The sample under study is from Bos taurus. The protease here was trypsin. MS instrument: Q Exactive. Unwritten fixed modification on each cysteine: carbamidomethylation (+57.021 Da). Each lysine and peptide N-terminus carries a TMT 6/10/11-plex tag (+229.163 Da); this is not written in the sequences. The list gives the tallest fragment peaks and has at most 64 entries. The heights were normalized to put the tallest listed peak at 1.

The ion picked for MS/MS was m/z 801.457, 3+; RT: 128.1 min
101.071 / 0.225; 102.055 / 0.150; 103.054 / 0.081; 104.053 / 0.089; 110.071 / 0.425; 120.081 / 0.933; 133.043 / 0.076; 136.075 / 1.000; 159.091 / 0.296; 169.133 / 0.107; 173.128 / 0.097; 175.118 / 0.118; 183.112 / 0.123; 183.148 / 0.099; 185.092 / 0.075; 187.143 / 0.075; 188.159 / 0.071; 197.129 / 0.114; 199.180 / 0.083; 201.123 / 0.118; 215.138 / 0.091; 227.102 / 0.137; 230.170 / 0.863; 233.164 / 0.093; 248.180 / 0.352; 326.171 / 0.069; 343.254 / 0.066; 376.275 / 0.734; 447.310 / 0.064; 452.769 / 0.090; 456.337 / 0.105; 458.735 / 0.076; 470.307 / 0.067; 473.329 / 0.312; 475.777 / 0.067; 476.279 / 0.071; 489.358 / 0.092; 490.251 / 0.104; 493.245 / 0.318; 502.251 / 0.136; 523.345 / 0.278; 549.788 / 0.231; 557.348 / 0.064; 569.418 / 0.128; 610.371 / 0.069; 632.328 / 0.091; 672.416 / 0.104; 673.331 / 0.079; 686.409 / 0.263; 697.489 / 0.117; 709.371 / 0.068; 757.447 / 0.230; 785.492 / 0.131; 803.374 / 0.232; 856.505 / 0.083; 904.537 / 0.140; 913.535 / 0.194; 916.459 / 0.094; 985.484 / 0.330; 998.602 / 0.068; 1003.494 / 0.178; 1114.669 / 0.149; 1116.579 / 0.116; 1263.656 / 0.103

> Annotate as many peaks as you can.
376.275 = y1 +K, 523.345 = y2 +F, 686.409 = y3 +Y, 757.447 = y4 +A, 856.505 = y5 +V, 913.535 = y6 +G, 490.251 = b2 +EM, 803.374 = b5 +PSE, 916.459 = b6 +I, 1003.494 = b7 +S, 1116.579 = b8 +I, 1263.656 = b9 +F, 985.484 = b7-H2O, 173.128 = IS-CO internal, 183.112 = IS-H2O internal, 185.092 = PS internal, 201.123 = IS internal, 102.055 = imm(E), 104.053 = imm(M), 120.081 = imm(F), 136.075 = imm(Y), 230.170 = intact tag

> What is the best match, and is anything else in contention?
EMPSEISIFLLGVAYFK
ID confidence: high